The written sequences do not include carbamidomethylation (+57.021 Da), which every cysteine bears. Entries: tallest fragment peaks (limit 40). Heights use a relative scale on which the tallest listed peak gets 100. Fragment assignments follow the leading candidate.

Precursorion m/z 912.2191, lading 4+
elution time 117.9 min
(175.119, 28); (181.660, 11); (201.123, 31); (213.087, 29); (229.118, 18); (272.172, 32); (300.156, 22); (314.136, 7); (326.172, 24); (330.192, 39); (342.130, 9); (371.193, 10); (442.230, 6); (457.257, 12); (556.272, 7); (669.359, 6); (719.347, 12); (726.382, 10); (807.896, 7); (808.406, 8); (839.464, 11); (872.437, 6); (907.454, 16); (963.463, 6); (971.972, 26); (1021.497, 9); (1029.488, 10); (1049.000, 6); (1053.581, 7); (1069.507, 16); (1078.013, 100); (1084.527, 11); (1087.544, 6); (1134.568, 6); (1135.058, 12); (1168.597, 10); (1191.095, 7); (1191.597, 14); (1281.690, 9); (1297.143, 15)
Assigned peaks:
175.119 y(1) +R
807.896 y(13)(2+)
907.454 y(15)(2+) +AQ
971.972 y(16)(2+) +E
1029.488 y(17)(2+) +D
1078.013 y(18)(2+) +P
1134.568 y(19)(2+) +I
1191.095 y(20)(2+) +L
1297.143 y(22)(2+) +PD
229.118 b(2) +DL
300.156 b(3) +A
371.193 b(4) +A
442.230 b(5) +A
556.272 b(7) +GG
669.359 b(8) +L
726.382 b(9) +G
839.464 b(10) +L
808.406 y(6)-17
963.463 y(16)-17(2+)
1069.507 y(18)-17(2+)
201.123 a(2)
213.087 internal-PD
314.136 internal-TPD
326.172 internal-PDL
342.130 internal-PDE
1191.597 y(20)(2+) M+1
Peptide candidates: {"DLAAAGGLGLITPDLIPDEAQQW[Trp->Kynurenin]LAASEEHRLDR": 0.75, "another sequence or form": 0.25}

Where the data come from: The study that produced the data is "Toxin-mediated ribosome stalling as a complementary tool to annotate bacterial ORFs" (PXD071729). The sample under study is from Mycobacterium tuberculosis H37Rv. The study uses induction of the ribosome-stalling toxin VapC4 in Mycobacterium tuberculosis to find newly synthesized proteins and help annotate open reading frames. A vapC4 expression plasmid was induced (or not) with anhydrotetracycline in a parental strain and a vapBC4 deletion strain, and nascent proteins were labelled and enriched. Digestion protease: trypsin. Spectra were acquired on Orbitrap Eclipse.